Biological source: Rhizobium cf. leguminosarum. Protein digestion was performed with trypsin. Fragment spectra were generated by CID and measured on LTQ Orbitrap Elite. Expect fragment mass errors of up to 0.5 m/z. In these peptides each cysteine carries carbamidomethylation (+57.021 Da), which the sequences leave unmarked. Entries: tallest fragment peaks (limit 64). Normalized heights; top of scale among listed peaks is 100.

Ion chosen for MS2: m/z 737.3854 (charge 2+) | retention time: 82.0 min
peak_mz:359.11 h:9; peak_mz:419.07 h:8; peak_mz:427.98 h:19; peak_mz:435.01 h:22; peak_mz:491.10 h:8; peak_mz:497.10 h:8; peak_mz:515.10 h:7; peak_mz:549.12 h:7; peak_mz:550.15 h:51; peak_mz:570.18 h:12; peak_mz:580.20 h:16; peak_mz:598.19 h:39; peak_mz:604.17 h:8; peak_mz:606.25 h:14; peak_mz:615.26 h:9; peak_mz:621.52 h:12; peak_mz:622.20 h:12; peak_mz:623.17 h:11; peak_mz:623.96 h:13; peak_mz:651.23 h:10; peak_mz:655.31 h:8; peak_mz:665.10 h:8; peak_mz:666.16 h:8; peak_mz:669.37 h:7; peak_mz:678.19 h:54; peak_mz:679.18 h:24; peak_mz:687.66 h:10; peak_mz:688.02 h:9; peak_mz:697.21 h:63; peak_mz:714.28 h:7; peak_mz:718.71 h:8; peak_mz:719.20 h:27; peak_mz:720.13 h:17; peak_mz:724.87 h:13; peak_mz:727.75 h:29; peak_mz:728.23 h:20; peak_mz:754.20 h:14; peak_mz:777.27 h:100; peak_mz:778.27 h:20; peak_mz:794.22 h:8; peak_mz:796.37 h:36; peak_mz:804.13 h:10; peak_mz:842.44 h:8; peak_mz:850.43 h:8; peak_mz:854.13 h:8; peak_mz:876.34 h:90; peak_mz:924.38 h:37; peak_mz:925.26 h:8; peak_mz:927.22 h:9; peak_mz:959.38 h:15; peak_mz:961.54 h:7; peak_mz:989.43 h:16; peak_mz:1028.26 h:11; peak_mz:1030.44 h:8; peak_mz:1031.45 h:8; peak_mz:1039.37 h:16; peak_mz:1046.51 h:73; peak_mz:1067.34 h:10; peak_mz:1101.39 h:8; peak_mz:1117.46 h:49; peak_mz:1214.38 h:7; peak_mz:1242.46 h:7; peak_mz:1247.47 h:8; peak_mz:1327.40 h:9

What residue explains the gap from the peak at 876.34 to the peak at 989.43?
Delta = 113.09; match: leucine or isoleucine (L/I) (residue mass 113.08).

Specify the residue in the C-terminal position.
Residue: arginine (R).

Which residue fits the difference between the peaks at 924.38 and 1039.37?
Observed difference: 114.99. Matching residue: aspartate (D). Residue mass: 115.03.

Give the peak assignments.
435.01 -> y3 +PYR; 550.15 -> y4 +D; 678.19 -> y5 +Q; 777.27 -> y6 +V; 876.34 -> y7 +V; 989.43 -> y8 +L; 1046.51 -> y9 +G; 1117.46 -> y10 +A; 651.23 -> y12^2 +AI; 427.98 -> b5; 598.19 -> b7 +GL; 697.21 -> b8 +V; 796.37 -> b9 +V; 924.38 -> b10 +Q; 1039.37 -> b11 +D; 580.20 -> b7-H2O; 570.18 -> a7; 728.23 -> precursor-H2O^2; 679.18 -> y5 isotope; 925.26 -> b10 isotope

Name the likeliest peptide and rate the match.
DGAIAGLVVQDPYR
Confidence: confident, 99%